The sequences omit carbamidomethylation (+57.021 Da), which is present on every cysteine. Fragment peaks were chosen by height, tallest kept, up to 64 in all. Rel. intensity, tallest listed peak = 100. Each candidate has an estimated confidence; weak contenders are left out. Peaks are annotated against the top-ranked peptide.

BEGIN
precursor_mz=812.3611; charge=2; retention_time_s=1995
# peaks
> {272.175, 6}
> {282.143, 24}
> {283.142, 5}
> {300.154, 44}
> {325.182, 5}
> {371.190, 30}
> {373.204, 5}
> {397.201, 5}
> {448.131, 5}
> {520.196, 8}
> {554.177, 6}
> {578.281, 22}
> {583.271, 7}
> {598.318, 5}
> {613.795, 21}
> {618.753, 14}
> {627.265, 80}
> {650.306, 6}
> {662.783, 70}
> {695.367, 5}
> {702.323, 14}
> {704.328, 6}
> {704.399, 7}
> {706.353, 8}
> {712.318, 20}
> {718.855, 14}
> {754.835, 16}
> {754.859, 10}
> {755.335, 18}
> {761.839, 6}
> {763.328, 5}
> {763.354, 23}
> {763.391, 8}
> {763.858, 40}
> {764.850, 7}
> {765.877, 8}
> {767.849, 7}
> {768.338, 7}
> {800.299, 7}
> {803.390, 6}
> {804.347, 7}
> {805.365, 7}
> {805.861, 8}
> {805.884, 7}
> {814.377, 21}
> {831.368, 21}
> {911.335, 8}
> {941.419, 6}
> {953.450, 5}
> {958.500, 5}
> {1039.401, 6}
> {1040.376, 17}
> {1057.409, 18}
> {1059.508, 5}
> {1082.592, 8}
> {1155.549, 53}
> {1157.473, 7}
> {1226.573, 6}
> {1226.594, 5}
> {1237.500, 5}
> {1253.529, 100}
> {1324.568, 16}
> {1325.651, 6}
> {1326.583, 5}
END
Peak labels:
  800.30 y6
  1057.41 y8 +QE
  1253.53 y10 +PV
  627.27 y10 2+
  1324.57 y11 +A
  662.78 y11 2+
  712.32 y12 2+ +V
  300.15 b3 +EAV
  371.19 b4 +A
  695.37 b7 +PVQ
  953.45 b9 +EE
  702.32 y6-H3PO4
  831.37 y7-H3PO4
  911.34 y7-H2O
  1040.38 y8-NH3
  520.20 y8-H2O 2+
  1155.55 y10-H3PO4
  578.28 y10-H3PO4 2+
  618.75 y10-NH3 2+
  1226.57 y11-H3PO4
  613.80 y11-H3PO4 2+
  1325.65 y12-H3PO4
  282.14 b3-H2O
  583.27 PVQEE internal
Peptide: EAVAPVQEES(ph)DLEK (99%)
Modified residues: phosphorylation on S10 | Calculated mass: 1622.7077 Da | Precursor error: -0.0 ppm | Share of listed intensity explained: 64% | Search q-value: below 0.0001 | Source protein: Cytoplasmic dynein 1 intermediate chain 2 (DYNC1I2, Q13409) | Protein positions: 42-55 | Protein's organism: Homo sapiens | Neutral mass: 1622.708 Da | Stretches of unproven order: E1-A2, P5-V6, S10-K14

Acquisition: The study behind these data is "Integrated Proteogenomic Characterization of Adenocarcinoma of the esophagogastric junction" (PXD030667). Sample from Homo sapiens. Peptides were generated by digestion with trypsin. The experiment used autoflex as its mass spectrometer.